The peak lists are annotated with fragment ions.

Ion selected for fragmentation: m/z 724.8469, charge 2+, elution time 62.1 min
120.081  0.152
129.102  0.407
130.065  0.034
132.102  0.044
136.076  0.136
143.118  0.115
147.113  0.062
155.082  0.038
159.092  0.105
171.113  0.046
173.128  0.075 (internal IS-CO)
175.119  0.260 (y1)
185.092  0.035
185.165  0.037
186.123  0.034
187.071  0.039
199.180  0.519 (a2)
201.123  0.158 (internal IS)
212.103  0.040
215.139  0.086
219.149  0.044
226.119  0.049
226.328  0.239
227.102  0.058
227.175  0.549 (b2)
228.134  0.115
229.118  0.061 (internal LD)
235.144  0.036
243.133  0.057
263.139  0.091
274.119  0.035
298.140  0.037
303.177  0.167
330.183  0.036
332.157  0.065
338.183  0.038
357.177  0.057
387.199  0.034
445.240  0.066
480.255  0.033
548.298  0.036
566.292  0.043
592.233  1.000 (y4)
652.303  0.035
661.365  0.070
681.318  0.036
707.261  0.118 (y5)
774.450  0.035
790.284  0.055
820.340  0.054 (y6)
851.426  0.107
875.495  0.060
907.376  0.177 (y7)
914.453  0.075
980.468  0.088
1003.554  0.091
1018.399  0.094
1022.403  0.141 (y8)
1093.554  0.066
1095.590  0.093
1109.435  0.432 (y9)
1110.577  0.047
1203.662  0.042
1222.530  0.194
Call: ILISDSLDPC[Carbamidomethyl]C[Carbamidomethyl]R
How sure: 99%
Molecular formula: C59H101N17O21S2; Calculated mass: 1447.6799 Da; Error: -0.5 ppm; Intensity explained: 47%; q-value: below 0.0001; From protein: D-3-phosphoglycerate dehydrogenase (Phgdh, O08651); Location: 9-20; Taxon: Rattus norvegicus; Stretches of unproven order: P9-C11

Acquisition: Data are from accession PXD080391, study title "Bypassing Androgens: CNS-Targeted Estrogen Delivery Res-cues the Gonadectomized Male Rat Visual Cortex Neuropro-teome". The sample analysed here came from Rattus norvegicus. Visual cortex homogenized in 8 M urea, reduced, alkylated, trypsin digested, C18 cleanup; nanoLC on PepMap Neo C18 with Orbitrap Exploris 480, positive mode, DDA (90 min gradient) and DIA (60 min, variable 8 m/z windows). Recorded for this sample: strain: Brown Norway; material: visual cortex. Cleavage enzyme: trypsin. The data come from Orbitrap Exploris 480.